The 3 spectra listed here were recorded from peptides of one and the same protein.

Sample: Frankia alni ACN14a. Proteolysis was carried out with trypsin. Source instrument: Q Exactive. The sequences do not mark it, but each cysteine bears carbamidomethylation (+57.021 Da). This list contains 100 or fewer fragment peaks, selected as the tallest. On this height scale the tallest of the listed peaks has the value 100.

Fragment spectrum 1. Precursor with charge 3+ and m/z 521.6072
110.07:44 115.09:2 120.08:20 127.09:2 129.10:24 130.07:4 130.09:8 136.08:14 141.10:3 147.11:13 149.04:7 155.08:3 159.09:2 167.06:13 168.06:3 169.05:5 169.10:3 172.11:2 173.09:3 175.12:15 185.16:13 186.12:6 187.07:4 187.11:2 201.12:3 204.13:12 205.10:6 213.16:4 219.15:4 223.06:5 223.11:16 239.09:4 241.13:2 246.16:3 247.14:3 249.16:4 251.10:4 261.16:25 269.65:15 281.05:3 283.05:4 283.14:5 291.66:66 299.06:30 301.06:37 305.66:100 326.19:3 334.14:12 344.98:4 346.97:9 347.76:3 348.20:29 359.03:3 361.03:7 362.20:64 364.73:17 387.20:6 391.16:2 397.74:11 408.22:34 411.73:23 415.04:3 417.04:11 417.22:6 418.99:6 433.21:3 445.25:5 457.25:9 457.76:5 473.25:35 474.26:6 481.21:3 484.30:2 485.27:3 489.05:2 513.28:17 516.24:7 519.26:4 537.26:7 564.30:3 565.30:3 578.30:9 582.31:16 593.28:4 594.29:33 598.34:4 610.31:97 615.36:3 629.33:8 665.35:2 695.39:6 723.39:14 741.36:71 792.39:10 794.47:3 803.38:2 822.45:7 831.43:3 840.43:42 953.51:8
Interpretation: TRSQHLVFGEFGGK
Assignment confidence: confident, 99%
Explained peaks: {"y1": 147.11, "y2": 204.13, "y3": 261.16, "y4": 408.22, "y5": 537.26, "y6": 594.29, "y7": 741.36, "y8": 840.43, "y9": 953.51, "b4": 473.25, "b5": 610.31, "b5++": 305.66, "b6": 723.39, "b6++": 362.20, "b7++": 411.73, "b8++": 485.27, "b10++": 578.30, "y1-H2O": 129.10, "y1-NH3": 130.09, "y2-H2O": 186.12, "y2-NH3": 187.11, "y5-H2O": 519.26, "b2-NH3": 241.13, "b5-NH3": 593.28, "a4": 445.25, "a5": 582.31, "a6": 695.39, "internal LV-CO": 185.16, "internal GE": 187.07, "internal FG": 205.10, "internal LV": 213.16, "internal VF-CO": 219.15, "internal VF": 247.14, "internal FGE": 334.14, "internal GEFG": 391.16, "internal VFGE": 433.21, "internal FGEF": 481.21, "immonium H": 110.07, "immonium F": 120.08}

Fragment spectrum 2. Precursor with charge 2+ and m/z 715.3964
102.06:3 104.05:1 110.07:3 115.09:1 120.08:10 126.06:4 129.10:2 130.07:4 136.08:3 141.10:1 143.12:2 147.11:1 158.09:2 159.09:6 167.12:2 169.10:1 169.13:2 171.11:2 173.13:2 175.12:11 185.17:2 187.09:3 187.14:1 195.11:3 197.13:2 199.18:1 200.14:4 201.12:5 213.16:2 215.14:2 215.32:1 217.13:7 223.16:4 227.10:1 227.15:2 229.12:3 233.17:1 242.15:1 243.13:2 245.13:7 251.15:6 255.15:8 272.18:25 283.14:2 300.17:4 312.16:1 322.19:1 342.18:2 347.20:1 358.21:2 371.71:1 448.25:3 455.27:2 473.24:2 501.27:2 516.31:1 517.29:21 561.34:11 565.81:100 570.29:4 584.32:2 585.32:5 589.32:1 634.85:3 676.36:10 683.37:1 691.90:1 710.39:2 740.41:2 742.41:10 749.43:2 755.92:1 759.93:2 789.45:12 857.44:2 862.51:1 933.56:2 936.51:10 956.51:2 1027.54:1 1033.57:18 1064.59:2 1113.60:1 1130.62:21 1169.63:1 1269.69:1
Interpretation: WIPPFLDLTTAR
Assignment confidence: confident, 99%
Explained peaks: {"y1": 175.12, "y3": 347.20, "y4": 448.25, "y5": 561.34, "y6": 676.36, "y7": 789.45, "y8": 936.51, "y9": 1033.57, "y9++": 517.29, "y10": 1130.62, "y10++": 565.81, "b2": 300.17, "y1-NH3": 158.09, "y10-NH3": 1113.60, "a2": 272.18, "internal PP-CO": 167.12, "internal LT-CO": 187.14, "internal PP": 195.11, "internal LT-H2O": 197.13, "internal LD-CO": 201.12, "internal LT": 215.14, "internal PF-CO": 217.13, "internal LD": 229.12, "internal PF": 245.13, "internal PFL": 358.21, "internal PPFLD": 570.29, "immonium F": 120.08, "immonium W": 159.09}

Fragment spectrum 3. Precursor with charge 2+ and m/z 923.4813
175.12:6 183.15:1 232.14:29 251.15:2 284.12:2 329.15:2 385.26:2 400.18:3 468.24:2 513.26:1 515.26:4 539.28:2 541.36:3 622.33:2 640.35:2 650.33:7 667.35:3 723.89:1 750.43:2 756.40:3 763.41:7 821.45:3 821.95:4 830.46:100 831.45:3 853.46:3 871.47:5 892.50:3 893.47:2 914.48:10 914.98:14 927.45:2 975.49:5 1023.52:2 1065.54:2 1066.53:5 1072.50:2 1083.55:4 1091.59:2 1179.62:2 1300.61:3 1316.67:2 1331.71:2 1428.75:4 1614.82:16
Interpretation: ADAAAIHLPDSLRPADGR
Assignment confidence: confident, 99%
Explained peaks: {"y1": 175.12, "y2": 232.14, "y5": 515.26, "y8": 871.47, "y10": 1083.55, "y12++": 667.35, "y13++": 723.89, "b4": 329.15, "b5": 400.18, "b6": 513.26, "b7": 650.33, "b8": 763.41, "b10": 975.49, "b13": 1331.71, "b14": 1428.75, "b16": 1614.82, "y8-H2O": 853.46, "y10-H2O": 1065.54, "y10-NH3": 1066.53, "y11-NH3": 1179.62, "y12-NH3": 1316.67, "y16-H2O++": 821.45, "a7": 622.33, "parent-H2O++": 914.48, "parent-NH3++": 914.98, "internal IH": 251.15, "internal PAD": 284.12, "y16-H2O++ M+1": 821.95}

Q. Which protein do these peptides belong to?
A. Phosphoserine aminotransferase (serC, Q0RUF0).

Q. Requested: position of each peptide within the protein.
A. ADAAAIHLPDSLRPADGR (2-19), TRSQHLVFGEFGGK (96-109), WIPPFLDLTTAR (229-240).

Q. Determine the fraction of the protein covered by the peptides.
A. Covered: 44 of 374 residues = 12%.